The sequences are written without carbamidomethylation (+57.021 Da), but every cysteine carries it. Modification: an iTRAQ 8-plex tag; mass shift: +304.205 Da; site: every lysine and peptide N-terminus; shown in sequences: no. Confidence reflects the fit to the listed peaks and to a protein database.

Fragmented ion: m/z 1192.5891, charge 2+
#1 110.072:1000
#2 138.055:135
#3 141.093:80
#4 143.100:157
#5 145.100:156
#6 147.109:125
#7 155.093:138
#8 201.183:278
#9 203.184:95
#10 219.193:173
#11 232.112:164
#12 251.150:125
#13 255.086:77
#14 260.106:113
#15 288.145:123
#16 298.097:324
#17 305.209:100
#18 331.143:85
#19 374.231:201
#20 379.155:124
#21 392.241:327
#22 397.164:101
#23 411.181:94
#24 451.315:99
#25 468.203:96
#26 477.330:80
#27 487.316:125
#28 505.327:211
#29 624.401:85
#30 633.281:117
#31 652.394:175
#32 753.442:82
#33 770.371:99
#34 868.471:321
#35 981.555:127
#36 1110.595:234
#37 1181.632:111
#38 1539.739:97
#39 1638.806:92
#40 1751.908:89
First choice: SLFTDLEAENDVLHCVAF
Estimated probability: 99%
PTMs: only the fixed ones
Molecular formula: C99[13C]7H162N25[15N]O34S
Calculated monoisotopic mass: 2383.1673 Da
Precursor error: -1.5 ppm
Matched intensity: 68%
Cleavage: one end was not made by the enzyme
Peak identities: Imm-H = 110.072 | b1 = 392.241 | internal HC = 298.097 | b5 = 868.471 | b7 = 1110.595 | b2 = 505.327 | b3 = 652.394 | internal CV-28 = 232.112 | b6 = 981.555 | b2-18 = 487.316 | internal LH = 251.150 | y5 = 633.281 | internal CV = 260.106 | b8 = 1181.632 | internal HCV = 397.164 | intact tag = 305.209 | b11 = 1539.739 | internal HCVA = 468.203 | internal LHC = 411.181 | b12 = 1638.806 | b13 = 1751.908 | a3 = 624.401 | internal CVA = 331.143 | b4 = 753.442 | a2 = 477.330

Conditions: Source species: Homo sapiens. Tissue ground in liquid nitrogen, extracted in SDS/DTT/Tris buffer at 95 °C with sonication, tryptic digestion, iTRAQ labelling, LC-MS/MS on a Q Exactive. Experimental condition: material: uterosacral ligament connective tissue. Digestion enzyme: trypsin. Instrument used: Q Exactive.